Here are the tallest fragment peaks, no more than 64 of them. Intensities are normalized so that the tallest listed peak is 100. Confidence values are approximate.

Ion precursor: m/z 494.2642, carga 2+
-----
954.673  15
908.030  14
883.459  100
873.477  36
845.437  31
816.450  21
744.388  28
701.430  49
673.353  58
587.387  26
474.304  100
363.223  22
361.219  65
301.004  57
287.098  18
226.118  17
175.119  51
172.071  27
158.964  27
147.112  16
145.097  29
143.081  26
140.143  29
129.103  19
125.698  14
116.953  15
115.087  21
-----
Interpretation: NGDNLIK[Carboxymethyl]R
Probability: 0.75
Precursor neutral mass: 986.514 Da
Labelled peaks:
- y1, 175.119
- y2, 361.219
- y3, 474.304
- y4, 587.387
- y5, 701.430
- y6, 816.450
- y7, 873.477
- b2, 172.071
- b3, 287.098

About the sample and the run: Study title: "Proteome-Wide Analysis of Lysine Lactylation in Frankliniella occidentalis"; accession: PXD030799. The sample derives from Frankliniella sp. BIOUG14947-G11. The enzyme used for digestion was trypsin. Fragment spectra were generated by HCD and measured on Q Exactive HF.